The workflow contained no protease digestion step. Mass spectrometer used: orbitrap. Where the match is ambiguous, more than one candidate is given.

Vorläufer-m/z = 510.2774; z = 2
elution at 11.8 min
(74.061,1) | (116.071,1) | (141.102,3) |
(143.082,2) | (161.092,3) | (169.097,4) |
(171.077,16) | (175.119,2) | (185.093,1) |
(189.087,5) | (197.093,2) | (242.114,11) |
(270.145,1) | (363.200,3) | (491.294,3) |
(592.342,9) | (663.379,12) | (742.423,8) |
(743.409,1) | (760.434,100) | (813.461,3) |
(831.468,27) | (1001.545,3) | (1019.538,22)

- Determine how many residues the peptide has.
  10 residues long.

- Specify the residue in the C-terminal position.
  R (arginine).

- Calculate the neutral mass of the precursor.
  Multiplying (m/z − 1.00728) by 2 gives a neutral mass of 1018.540 Da.

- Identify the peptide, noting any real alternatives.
  STAPATKTSR (0.99)

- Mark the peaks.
  175.119 (y1), 363.200 (y3), 491.294 (y4), 592.342 (y5), 663.379 (y6), 760.434 (y7), 831.468 (y8), 189.087 (b2), 742.423 (y7-H2O), 743.409 (y7-NH3), 813.461 (y8-H2O), 171.077 (b2-H2O), 242.114 (b3-H2O), 161.092 (a2), 141.102 (internal AP-CO), 169.097 (internal AP), 270.145 (internal TAP), 74.061 (immonium T)

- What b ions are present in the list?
  b2.